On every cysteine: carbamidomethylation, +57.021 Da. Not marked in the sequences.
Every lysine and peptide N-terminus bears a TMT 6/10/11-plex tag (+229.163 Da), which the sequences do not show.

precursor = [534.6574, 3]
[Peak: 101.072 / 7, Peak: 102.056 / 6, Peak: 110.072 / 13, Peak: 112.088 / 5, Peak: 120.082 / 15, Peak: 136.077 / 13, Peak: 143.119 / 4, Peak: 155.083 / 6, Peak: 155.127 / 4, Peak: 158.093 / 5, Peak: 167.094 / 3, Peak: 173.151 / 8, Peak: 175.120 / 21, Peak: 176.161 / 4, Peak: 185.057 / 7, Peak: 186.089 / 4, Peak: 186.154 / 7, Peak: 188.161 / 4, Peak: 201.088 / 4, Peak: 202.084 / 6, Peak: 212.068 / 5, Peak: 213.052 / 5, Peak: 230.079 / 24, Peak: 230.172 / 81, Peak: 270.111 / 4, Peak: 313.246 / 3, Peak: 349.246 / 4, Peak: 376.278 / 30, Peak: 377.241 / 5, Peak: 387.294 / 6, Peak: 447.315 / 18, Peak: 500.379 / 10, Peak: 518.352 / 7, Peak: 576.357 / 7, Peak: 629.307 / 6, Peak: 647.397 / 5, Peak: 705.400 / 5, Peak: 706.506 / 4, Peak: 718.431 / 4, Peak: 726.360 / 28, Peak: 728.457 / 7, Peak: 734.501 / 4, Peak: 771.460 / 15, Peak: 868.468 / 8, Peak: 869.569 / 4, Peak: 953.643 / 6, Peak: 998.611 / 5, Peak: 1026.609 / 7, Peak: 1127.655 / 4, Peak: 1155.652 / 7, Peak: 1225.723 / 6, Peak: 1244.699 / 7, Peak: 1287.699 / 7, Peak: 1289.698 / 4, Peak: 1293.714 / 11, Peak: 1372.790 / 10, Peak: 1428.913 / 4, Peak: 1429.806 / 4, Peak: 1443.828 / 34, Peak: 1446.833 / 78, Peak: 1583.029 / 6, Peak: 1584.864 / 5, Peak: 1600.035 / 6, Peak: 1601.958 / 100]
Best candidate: FKYEEAK 0.99
Formula: C67[13C]12H123N12[15N]3O19
Calculated mass: 1600.9433 Da
Bonds covered: 6 of 6
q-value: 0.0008
Organism: Cupriavidus necator
Order not fixed by the main ion series: none
Explained peaks:
[Peak: 101.072 / 7 [?], Peak: 102.056 / 6 [imm E], Peak: 110.072 / 13 [?], Peak: 112.088 / 5 [?], Peak: 120.082 / 15 [imm F], Peak: 136.077 / 13 [imm Y], Peak: 143.119 / 4 [?], Peak: 155.083 / 6 [?], Peak: 155.127 / 4 [?], Peak: 158.093 / 5 [?], Peak: 167.094 / 3 [?], Peak: 173.151 / 8 [?], Peak: 175.120 / 21 [?], Peak: 176.161 / 4 [?], Peak: 185.057 / 7 [?], Peak: 186.089 / 4 [?], Peak: 186.154 / 7 [?], Peak: 188.161 / 4 [?], Peak: 201.088 / 4 [?], Peak: 202.084 / 6 [?], Peak: 212.068 / 5 [?], Peak: 213.052 / 5 [?], Peak: 230.079 / 24 [?], Peak: 230.172 / 81 [whole tag], Peak: 270.111 / 4 [?], Peak: 313.246 / 3 [?], Peak: 349.246 / 4 [a1+], Peak: 376.278 / 30 [y1+], Peak: 377.241 / 5 [b1+], Peak: 387.294 / 6 [?], Peak: 447.315 / 18 [y2+], Peak: 500.379 / 10 [?], Peak: 518.352 / 7 [?], Peak: 576.357 / 7 [y3+], Peak: 629.307 / 6 [?], Peak: 647.397 / 5 [?], Peak: 705.400 / 5 [y4+], Peak: 706.506 / 4 [a2+], Peak: 718.431 / 4 [?], Peak: 726.360 / 28 [?], Peak: 728.457 / 7 [?], Peak: 734.501 / 4 [b2+], Peak: 771.460 / 15 [?], Peak: 868.468 / 8 [y5+], Peak: 869.569 / 4 [a3+], Peak: 953.643 / 6 [?], Peak: 998.611 / 5 [a4+], Peak: 1026.609 / 7 [b4+], Peak: 1127.655 / 4 [a5+], Peak: 1155.652 / 7 [b5+], Peak: 1225.723 / 6 [y6+], Peak: 1244.699 / 7 [?], Peak: 1287.699 / 7 [?], Peak: 1289.698 / 4 [?], Peak: 1293.714 / 11 [?], Peak: 1372.790 / 10 [?], Peak: 1428.913 / 4 [?], Peak: 1429.806 / 4 [?], Peak: 1443.828 / 34 [?], Peak: 1446.833 / 78 [?], Peak: 1583.029 / 6 [?], Peak: 1584.864 / 5 [?], Peak: 1600.035 / 6 [?], Peak: 1601.958 / 100 [precursor+]]

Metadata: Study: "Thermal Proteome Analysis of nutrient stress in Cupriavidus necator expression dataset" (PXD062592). The sample material stems from Cupriavidus necator H16. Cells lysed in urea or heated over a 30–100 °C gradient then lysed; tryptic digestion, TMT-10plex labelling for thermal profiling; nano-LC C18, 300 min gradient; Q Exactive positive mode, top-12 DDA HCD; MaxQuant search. Conditions of this sample: strain: H16; material: cells. Enzyme: trypsin. Acquisition instrument: Q Exactive. Note that fragments of known charge are reported as if singly charged.